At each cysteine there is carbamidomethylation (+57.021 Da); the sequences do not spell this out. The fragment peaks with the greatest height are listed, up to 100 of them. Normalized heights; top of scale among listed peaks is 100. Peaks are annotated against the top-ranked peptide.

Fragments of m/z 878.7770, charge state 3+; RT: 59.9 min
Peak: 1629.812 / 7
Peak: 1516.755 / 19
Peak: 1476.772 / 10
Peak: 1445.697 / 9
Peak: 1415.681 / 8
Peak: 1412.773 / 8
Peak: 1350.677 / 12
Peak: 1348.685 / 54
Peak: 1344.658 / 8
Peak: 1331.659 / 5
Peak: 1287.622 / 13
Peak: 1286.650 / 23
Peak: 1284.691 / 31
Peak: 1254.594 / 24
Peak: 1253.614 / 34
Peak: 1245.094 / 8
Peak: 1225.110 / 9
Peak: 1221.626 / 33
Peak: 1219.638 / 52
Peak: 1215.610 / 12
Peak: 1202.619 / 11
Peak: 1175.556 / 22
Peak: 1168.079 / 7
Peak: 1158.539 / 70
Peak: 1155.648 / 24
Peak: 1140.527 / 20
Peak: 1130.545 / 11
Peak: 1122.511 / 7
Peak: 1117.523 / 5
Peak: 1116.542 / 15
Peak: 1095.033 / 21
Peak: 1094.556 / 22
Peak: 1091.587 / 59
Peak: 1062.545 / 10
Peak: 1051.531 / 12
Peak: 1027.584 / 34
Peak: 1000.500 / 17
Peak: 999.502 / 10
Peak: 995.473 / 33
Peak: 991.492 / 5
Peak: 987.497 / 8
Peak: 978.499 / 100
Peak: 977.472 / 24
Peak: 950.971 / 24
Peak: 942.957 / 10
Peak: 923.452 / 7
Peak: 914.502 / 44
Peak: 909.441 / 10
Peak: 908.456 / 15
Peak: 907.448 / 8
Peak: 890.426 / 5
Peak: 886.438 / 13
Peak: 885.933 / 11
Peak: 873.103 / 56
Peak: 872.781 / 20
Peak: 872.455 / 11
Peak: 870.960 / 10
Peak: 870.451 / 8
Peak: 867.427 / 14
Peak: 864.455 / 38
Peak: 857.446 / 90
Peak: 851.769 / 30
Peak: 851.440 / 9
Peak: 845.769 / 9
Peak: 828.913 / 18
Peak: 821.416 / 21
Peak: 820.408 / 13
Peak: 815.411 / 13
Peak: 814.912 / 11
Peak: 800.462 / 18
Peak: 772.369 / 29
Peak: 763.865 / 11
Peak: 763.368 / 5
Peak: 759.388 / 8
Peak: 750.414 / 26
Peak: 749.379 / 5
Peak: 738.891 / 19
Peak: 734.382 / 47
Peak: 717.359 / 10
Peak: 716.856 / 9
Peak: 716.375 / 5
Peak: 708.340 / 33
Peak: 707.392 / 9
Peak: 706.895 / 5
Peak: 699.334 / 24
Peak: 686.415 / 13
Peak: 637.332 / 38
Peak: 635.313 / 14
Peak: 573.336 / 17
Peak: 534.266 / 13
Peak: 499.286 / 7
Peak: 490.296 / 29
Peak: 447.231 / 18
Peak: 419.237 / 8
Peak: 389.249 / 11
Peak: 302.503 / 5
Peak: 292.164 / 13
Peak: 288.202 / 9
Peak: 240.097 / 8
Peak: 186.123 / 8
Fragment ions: 288.20: y2, 389.25: y3, 490.30: y4, 637.33: y5, 750.41: y6, 864.46: y7, 978.50: y8, 1091.59: y9, 1219.64: y10, 1348.69: y11, 1476.77: y12, 738.89: y12²⁺, 907.45: y15²⁺, 950.97: y16²⁺, 1000.50: y17²⁺, 1094.56: y19²⁺, 1168.08: y20²⁺, 1225.11: y22²⁺, 1253.61: y23²⁺, 186.12: b2, 447.23: b5, 534.27: b6, 635.31: b7, 734.38: b8, 821.42: b9, 908.46: b10, 995.47: b11, 1158.54: b12, 1286.65: b13, 1415.68: b14, 708.34: b14²⁺, 772.37: b15²⁺, 828.91: b16²⁺, 885.93: b17²⁺, 942.96: b18²⁺, 999.50: b19²⁺, 573.34: y5-CH4SO, 686.42: y6-CH4SO, 800.46: y7-CH4SO, 914.50: y8-CH4SO, 1027.58: y9-CH4SO, 1155.65: y10-CH4SO, 1202.62: y10-NH3, 1284.69: y11-CH4SO, 1331.66: y11-NH3, 1412.77: y12-CH4SO, 706.90: y12-CH4SO²⁺, 991.49: y17-H2O²⁺, 1062.55: y19-CH4SO²⁺, 1245.09: y23-NH3²⁺, 716.38: b8-H2O, 717.36: b8-NH3, 890.43: b10-H2O, 977.47: b11-H2O, 1140.53: b12-H2O, 699.33: b14-H2O²⁺, 763.37: b15-H2O²⁺, 763.87: b15-NH3²⁺, 820.41: b16-NH3²⁺, 419.24: a5, 1130.55: a12, 857.45: precursor-CH4SO³⁺, 872.78: precursor-H2O³⁺, 873.10: precursor-NH3³⁺, 292.16: internal YK, 499.29: internal KEQL, 886.44: b17²⁺ iso1
Putative IDs:
1. KGGGFSTVSSSYKEQLNNLM[Oxidation]TTLR	99%
Modifications: oxidation on M20
Chemical formula: C112H184N32O39S
Calculated mass: 2633.3119 Da
Matched intensity: 79%
Cleavages seen: 21 of 23
Neutral mass: 2633.309 Da

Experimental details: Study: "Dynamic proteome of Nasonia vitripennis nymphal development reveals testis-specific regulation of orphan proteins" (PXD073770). organism=Nasonia vitripennis. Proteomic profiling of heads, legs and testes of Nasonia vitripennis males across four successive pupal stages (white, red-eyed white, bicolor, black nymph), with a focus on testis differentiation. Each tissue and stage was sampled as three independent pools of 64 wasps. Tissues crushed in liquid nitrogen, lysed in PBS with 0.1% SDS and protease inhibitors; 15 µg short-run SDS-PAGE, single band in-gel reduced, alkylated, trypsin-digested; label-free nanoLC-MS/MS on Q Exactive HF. Proteins were cut into peptides with trypsin. MS instrument: Q Exactive HF.